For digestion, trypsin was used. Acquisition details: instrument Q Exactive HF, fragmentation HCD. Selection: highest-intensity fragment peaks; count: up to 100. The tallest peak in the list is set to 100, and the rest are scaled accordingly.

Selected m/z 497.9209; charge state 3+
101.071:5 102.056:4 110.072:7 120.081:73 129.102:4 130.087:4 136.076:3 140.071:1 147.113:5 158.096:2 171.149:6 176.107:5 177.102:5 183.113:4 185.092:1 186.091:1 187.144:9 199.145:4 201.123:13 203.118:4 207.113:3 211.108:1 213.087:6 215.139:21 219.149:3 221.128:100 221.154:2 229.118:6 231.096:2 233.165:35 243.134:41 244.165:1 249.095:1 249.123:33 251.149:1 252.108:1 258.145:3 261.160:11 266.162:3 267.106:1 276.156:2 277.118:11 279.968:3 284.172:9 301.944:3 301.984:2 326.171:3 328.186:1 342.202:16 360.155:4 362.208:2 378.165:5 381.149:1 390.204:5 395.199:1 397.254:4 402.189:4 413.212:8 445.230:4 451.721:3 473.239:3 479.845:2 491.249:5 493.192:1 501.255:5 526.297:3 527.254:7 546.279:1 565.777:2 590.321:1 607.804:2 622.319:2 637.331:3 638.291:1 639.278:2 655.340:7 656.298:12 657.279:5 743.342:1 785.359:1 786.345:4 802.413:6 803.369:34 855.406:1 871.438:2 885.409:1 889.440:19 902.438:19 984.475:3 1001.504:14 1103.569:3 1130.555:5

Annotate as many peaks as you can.
102.056: imm E, 110.072: imm H, 120.081: imm F, 129.102: y1-H2O, 130.087: y1-NH3, 147.113: y1, 171.149: internal VV-CO, 199.145: internal VV, 201.123: internal EV-CO, 207.113: y3++, 211.108: internal EV-H2O, 215.139: internal IE-CO, 221.128: a2, 229.118: internal EV, 243.134: internal IE, 249.123: b2, 252.108: internal NH, 258.145: y2-H2O, 267.106: internal HE, 276.156: y2, 277.118: internal FE, 328.186: internal EVV, 342.202: internal IEV, 362.208: b3, 381.149: internal ENH, 395.199: y3-H2O, 402.189: y6++, 413.212: y3, 451.721: y7++, 473.239: b4-H2O, 491.249: b4, 501.255: y8++, 527.254: y4, 565.777: y9++, 590.321: b5, 622.319: y10++, 638.291: y5-H2O, 639.278: y5-NH3, 656.298: y5, 785.359: y6-H2O, 786.345: y6-NH3, 803.369: y6, 885.409: y7-NH3, 902.438: y7, 984.475: y8-NH3, 1001.504: y8, 1130.555: y9

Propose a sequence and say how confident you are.
TFIEVVFENHEK
How sure: firm
Probable second peptide in the scan: LFETISFEELHK, 3+, precursor 498.26. Ions: 261.160: b2, 284.172: y2, 390.204: b3, 397.254: y3, 526.297: y4, 655.340: y5, 802.413: y6, 889.440: y7, 1103.569: y9